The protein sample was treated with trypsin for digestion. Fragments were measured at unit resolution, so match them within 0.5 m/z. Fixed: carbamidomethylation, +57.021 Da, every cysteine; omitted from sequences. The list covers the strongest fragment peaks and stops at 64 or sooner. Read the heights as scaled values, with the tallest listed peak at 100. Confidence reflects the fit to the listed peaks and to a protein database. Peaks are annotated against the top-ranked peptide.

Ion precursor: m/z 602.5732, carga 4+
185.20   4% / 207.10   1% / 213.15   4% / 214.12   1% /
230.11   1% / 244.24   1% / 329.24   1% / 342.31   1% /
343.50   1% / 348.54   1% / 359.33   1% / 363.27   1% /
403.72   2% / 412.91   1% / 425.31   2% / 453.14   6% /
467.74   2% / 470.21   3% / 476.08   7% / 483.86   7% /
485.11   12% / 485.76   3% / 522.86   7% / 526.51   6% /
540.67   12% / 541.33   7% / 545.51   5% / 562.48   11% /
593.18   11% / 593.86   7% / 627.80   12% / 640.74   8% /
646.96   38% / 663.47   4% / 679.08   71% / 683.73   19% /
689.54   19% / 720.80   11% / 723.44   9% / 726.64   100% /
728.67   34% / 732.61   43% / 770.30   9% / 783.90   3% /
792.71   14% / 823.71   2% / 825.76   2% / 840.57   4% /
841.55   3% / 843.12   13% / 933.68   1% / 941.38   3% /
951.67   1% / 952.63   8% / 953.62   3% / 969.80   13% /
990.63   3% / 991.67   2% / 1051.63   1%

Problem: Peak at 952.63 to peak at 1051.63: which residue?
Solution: The step is 99.00; valine (V) has residue mass 99.07 and matches it.

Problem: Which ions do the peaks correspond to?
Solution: 483.86 (y8(2+)) | 540.67 (y9(2+)) | 679.08 (y11(2+)) | 728.67 (y12(2+)) | 792.71 (y13(2+)) | 843.12 (y14(2+)) | 562.48 (y14(3+)) | 627.80 (y16(3+)) | 969.80 (y17(2+)) | 646.96 (y17(3+)) | 689.54 (y18(3+)) | 732.61 (y19(3+)) | 213.15 (b2) | 470.21 (b4) | 723.44 (b7) | 952.63 (b9) | 1051.63 (b10) | 526.51 (b10(2+)) | 726.64 (y19-18(3+)) | 185.20 (a2) | 683.73 (y18-18(3+) or y18-17(3+)) | 770.30 (y20(3+) or b14(2+)) | 953.62 (b9 isotope)

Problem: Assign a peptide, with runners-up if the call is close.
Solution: VIEQGPVTQVFENPQHTVTKR, very high

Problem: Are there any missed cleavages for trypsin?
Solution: The peptide has 1, after K20.

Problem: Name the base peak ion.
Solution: The ion y19-18(3+) accounts for m/z 726.64: the last 19 residues (EQGPVTQVFENPQHTVTKR), charge 3+ after loss of water.